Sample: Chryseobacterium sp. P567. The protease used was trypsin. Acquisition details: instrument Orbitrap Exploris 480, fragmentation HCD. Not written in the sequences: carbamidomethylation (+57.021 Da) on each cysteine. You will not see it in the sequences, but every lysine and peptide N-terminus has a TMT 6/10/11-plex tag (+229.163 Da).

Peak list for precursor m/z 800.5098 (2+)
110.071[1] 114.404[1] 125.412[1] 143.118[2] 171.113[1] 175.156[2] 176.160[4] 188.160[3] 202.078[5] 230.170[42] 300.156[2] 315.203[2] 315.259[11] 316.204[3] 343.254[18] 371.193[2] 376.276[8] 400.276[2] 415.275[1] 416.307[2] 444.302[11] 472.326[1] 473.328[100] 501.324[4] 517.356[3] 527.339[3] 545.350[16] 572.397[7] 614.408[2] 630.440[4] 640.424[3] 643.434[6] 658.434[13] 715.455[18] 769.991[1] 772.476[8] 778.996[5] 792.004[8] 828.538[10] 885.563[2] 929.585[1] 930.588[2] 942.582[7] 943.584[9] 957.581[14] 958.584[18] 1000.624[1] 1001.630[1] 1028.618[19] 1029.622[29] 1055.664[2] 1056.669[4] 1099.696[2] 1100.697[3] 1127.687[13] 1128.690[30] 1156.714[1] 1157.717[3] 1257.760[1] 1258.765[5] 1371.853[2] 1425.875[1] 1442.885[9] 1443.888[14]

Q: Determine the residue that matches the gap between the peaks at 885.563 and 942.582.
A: With a residue mass of 57.021, glycine (G) matches the gap of 57.019.

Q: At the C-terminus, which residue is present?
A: Lysine (K).

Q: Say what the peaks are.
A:
internal-LG-CO	143.118
internal-LG	171.113
tag ion	230.170
internal-GIE	300.156
a1+	315.259
b1+	343.254
internal-GIEA	371.193
y1+	376.276
a2+	416.307
b2+	444.302
y2+	473.328
a3+	517.356
b3-H2O+	527.339
b3+	545.350
y3+	572.397
a4+	630.440
b4-H2O+	640.424
y4+	643.434
b4+	658.434
b5+	715.455
y5+	772.476
b6+	828.538
y6+	885.563
a7+	929.585
a7+ isotope	930.588
y7+	942.582
b7+	957.581
a8+	1000.624
a8+ isotope	1001.630
b8+	1028.618
y8+	1055.664
a9+	1099.696
b9+	1127.687
y9+	1156.714
y10+	1257.760

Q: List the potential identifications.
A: LTTLGIEAVPK - very strong, 99%

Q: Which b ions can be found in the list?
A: b1, b2, b3, b4, b5, b6, b7, b8 and b9.